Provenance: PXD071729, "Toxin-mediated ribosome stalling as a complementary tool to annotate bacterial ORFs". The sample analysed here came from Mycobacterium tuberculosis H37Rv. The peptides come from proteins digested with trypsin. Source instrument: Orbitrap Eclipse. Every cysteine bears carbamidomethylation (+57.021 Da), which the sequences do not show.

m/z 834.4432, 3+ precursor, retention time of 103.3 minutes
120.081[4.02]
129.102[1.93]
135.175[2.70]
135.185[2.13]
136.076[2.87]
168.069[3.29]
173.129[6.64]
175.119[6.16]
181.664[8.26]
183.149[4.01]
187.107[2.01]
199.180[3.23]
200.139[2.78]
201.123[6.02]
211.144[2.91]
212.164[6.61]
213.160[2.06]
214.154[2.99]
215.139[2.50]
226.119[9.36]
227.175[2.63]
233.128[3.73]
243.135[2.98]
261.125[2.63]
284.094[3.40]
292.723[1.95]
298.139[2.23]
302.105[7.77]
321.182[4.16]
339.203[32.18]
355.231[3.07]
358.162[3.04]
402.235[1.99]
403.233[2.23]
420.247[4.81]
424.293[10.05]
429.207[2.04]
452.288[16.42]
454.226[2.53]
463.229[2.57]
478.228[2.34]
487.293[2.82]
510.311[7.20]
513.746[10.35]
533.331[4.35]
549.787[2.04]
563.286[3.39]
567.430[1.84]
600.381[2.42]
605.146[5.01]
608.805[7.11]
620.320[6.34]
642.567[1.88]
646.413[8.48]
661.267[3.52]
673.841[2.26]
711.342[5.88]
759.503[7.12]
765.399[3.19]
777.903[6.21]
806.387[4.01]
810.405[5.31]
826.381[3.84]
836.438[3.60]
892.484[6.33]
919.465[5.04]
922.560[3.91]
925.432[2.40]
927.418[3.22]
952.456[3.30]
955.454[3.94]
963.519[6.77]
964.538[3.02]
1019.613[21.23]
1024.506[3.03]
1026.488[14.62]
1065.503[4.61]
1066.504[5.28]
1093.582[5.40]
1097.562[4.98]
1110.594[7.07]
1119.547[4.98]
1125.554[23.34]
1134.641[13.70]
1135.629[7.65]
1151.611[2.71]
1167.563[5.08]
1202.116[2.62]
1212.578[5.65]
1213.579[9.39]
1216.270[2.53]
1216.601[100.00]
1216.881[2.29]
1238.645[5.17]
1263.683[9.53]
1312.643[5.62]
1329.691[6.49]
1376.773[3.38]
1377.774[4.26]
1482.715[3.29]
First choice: VTDPERQEAVLEDPYILLVSSK, almost certain, 99%
Mods: none | Molecular formula: C111H181N27O38 | Matched intensity: 33% | Bonds covered: 14 of 21 | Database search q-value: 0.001 | Organism: Mycobacterium tuberculosis
Interpreted peaks:
129.102 → y1-18
136.076 → immonium Y
173.129 → a2
201.123 → b2
298.139 → b3-18
321.182 → y3
358.162 → internal-LED
402.235 → y4-18
420.247 → y4
478.228 → b8(2+)
487.293 → internal-PYIL
510.311 → y9(2+)
513.746 → b9(2+)
533.331 → y5
563.286 → b10(2+)
600.381 → internal-PYILL
646.413 → y6
711.342 → internal-PERQEA
759.503 → y7
919.465 → b16-18(2+)
922.560 → y8
955.454 → b8
1019.613 → y9
1026.488 → b9
1093.582 → y19(2+)
1097.562 → a10
1125.554 → b10
1134.641 → y10
1238.645 → b11
1263.683 → y11
1376.773 → y12
1377.774 → y12 M+1
1482.715 → b13